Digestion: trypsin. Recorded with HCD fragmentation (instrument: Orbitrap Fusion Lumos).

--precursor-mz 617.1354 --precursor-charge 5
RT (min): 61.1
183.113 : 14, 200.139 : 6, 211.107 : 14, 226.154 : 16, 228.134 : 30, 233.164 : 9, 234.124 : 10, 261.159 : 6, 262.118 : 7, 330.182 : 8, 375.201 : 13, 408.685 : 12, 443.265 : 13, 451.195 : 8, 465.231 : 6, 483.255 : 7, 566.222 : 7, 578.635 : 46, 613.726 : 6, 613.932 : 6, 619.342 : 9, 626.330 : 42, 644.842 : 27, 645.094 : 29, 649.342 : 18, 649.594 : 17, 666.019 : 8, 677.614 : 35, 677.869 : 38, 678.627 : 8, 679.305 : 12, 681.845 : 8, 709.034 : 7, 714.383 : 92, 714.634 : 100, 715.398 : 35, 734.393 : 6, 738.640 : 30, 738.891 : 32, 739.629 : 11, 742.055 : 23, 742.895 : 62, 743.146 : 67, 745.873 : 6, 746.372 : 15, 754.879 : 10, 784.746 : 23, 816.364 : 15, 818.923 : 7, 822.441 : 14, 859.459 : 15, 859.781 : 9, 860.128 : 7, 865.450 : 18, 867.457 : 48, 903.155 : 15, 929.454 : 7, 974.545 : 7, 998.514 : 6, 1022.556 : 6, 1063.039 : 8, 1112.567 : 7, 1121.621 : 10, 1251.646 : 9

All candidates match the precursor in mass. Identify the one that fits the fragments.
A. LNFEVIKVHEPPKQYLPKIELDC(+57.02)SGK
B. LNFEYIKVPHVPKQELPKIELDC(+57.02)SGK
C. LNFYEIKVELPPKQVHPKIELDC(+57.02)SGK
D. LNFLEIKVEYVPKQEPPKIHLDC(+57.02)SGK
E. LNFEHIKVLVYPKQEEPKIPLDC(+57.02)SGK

Answer: D (LNFLEIKVEYVPKQEPPKIHLDC(+57.02)SGK). The matched b and y ions number 7 for A, 7 for B, 6 for C, 25 for D and 7 for E.

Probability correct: 99%
Matched peaks: a2 = 200.14 | b2-NH3 = 211.11 | b2 = 228.13 | b3 = 375.20 | y7^2 = 408.69 | y4 = 451.20 | y8^2 = 465.23 | internal PKQE = 483.26 | y5 = 566.22 | y15^3 = 578.64 | precursor-NH3^5 = 613.73 | precursor-NH3^5+i = 613.93 | y11^2 = 626.33 | y17^3 = 666.02 | y6 = 679.31 | y12-H2O^2 = 681.85 | y18^3 = 709.03 | y19^3 = 742.06 | y13-H2O^2 = 745.87 | y13-NH3^2 = 746.37 | y13^2 = 754.88 | y20^3 = 784.75 | y7 = 816.36 | y14^2 = 818.92 | y21^3 = 822.44 | y22^3 = 865.45 | y15^2 = 867.46 | y23^3 = 903.16 | y8 = 929.45 | y17^2 = 998.51 | y18^2 = 1063.04 | y19^2 = 1112.57 | y11 = 1251.65